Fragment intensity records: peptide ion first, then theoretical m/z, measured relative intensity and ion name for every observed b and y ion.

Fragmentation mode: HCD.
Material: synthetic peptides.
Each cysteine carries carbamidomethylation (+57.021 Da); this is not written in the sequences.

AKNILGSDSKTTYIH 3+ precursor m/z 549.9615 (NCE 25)
156.077	54	y1
200.139	53	b2
269.161	6	y2
314.182	10	b3
317.663	2	y5²⁺
381.711	3	y6²⁺
425.227	57	y7²⁺
427.266	13	b4
432.224	3	y3
482.740	2	y8²⁺
507.783	3	b10²⁺
533.272	6	y4
540.350	13	b5
554.767	39	y10²⁺
558.306	2	b11²⁺
597.372	1	b6
608.830	1	b12²⁺
611.309	52	y11²⁺
634.320	18	y5
667.851	25	y12²⁺
684.404	1	b7
690.362	5	b13²⁺
724.873	100	y13²⁺
746.904	10	b14²⁺
762.414	1	y6
788.920	1	y14²⁺
799.431	17	b8
849.446	2	y7
886.463	2	b9
964.473	1	y8
1014.558	1	b10
1051.505	1	y9
1108.527	6	y10
1221.611	4	y11

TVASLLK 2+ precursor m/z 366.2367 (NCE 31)
147.113	14	y1
201.123	24	b2
260.197	26	y2
272.160	21	b3
315.713	1	y6²⁺
373.281	8	y3
460.313	11	y4
531.350	100	y5
630.419	12	y6

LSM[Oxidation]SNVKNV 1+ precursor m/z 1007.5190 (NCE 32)
232.129	25	y2
348.159	15	b3
360.224	100	y3
435.191	10	b4
459.293	32	y4
549.234	52	b5
573.336	12	y5
648.302	95	b6
660.367	26	y6
776.397	19	b7
890.440	50	b8
894.435	14	y8

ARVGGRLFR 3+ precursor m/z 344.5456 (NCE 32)
175.119	100	y1
228.146	11	b2
299.183	18	b6²⁺
322.187	25	y2
327.214	2	b3
353.211	21	y6²⁺
355.725	3	b7²⁺
384.235	4	b4
402.746	52	y7²⁺
429.259	4	b8²⁺
435.271	23	y3
441.257	7	b5
648.394	3	y5

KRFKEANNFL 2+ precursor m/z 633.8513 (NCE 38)
132.102	36	y1
279.170	42	y2
285.203	29	b2
345.208	18	b5²⁺
437.748	39	b7²⁺
494.770	58	b8²⁺
560.367	41	b4
689.409	50	b5
760.446	31	b6
874.489	100	b7
988.532	90	b8

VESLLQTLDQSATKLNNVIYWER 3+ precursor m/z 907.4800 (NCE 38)
175.119	42	y1
229.118	100	b2
304.162	15	y2
316.150	80	b3
429.234	8	b4
490.241	36	y3
653.304	58	y4
670.377	7	b6
718.388	11	y11²⁺
766.388	53	y5
797.423	7	y13²⁺
861.452	7	y14²⁺
865.457	21	y6
918.966	7	y15²⁺
975.508	13	y16²⁺
979.500	27	y7
1026.031	11	y17²⁺
1090.061	7	y18²⁺
1093.542	65	y8
1146.603	9	y19²⁺
1206.627	63	y9
1334.722	30	y10
1435.769	29	y11
1506.806	20	y12
1593.838	21	y13
1721.897	8	y14

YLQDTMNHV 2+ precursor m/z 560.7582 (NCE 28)
118.086	1	y1
255.145	21	y2
277.155	45	b2
301.142	4	y5²⁺
369.188	21	y3
405.213	7	b3
422.685	14	y7²⁺
479.227	10	y8²⁺
500.229	15	y4
502.219	2	b8²⁺
520.240	2	b4
601.276	29	y5
621.288	1	b5
716.303	66	y6
844.362	100	y7
957.446	21	y8
1003.430	1	b8